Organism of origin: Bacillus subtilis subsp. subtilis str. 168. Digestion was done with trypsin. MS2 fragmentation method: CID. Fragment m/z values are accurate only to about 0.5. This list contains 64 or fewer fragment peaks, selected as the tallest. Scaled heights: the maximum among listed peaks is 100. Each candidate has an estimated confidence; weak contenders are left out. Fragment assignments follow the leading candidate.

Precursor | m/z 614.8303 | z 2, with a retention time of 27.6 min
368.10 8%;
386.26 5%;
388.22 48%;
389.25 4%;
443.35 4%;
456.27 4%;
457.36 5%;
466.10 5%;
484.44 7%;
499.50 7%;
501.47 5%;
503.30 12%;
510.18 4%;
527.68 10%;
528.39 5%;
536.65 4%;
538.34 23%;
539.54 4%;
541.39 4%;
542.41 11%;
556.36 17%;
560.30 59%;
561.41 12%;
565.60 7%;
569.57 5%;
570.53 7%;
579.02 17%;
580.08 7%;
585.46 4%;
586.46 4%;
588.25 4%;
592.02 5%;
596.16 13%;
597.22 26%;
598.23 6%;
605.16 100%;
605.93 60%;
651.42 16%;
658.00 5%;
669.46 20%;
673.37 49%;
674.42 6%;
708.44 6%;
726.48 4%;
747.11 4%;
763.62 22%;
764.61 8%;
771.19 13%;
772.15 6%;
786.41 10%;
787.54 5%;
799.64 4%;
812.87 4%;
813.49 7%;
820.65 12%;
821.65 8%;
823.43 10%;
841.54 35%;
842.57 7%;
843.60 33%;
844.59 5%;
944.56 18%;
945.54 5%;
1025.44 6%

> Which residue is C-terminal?
It is lysine (K).

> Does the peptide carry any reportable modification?
No, none.

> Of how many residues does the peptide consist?
14 amino acid residues.

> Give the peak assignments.
388.22 (y4) | 503.30 (y5 +D) | 560.30 (y6 +G) | 673.37 (y7 +I) | 786.41 (y8 +L) | 843.60 (y9 +G) | 944.56 (y10 +T) | 386.26 (b5) | 443.35 (b6 +G) | 556.36 (b7 +L) | 669.46 (b8 +I) | 726.48 (b9 +G) | 841.54 (b10 +D) | 538.34 (b7-H2O) | 651.42 (b8-H2O) | 708.44 (b9-H2O) | 823.43 (b10-H2O) | 813.49 (a10) | 389.25 (y4 M+1) | 561.41 (y6 M+1) | 674.42 (y7 M+1) | 787.54 (y8 M+1) | 842.57 (b10 M+1) | 844.59 (y9 M+1) | 945.54 (y10 M+1)

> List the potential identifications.
VGGATGLIGDPSGK
Match probability: 99%
Lower-ranked matches: none

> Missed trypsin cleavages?
Count: 0.

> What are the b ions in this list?
b5, b6, b7, b8, b9 and b10.

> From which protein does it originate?
Tyrosine--tRNA ligase 1 (tyrS1, P22326), residues 70 to 83.